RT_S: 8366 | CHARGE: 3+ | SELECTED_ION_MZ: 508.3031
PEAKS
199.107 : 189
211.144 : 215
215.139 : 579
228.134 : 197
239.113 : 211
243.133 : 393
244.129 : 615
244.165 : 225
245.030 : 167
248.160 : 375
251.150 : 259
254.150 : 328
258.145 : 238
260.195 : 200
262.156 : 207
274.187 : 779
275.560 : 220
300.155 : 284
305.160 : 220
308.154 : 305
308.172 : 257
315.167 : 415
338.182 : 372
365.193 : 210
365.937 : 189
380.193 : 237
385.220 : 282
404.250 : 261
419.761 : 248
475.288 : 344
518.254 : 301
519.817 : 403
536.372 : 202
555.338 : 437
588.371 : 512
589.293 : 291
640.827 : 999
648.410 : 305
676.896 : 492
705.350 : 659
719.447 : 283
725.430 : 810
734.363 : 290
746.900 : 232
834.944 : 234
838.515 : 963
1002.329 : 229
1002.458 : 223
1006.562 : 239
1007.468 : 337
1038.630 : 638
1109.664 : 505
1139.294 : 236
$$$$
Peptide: AVSGVASIIHLAGVTK
Probability: 0.99
Lower-ranked matches: none found
Mods: none
Elemental formula: C68H119N19O20
Calculated mass: 1521.8879 Da
Precursor error: -0.3 ppm
Intensity explained: 40%
Bonds covered: 11 of 15
Protein match: NAD-dependent epimerase/dehydratase family protein/3-beta hydroxysteroid dehydrogenase/isomerase family protein (CT1949, Q8KB45)
Protein positions: 67-82
Species: Chlorobaculum tepidum
Assigned peaks: 838.515 = y8+ | 725.430 = y7+ | 1038.630 = y10+ | 244.129 = int(VSG) | 588.371 = y6+ | 1109.664 = y11+ | 676.896 = y14++ | 555.338 = y11++ | 315.167 = b4+ | 519.817 = y10++ | 248.160 = y2+ | 475.288 = y5+ | 404.250 = y4+ | 419.761 = y8++ | 258.145 = b3+ | 228.134 = int(GVA)

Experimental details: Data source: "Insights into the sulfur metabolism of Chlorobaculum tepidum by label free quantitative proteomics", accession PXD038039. Organism of origin: Chlorobaculum tepidum TLS. Experimental condition: material: whole cell lysate; time: 20 hours post incubation. Digest: trypsin. Fragmented using HCD.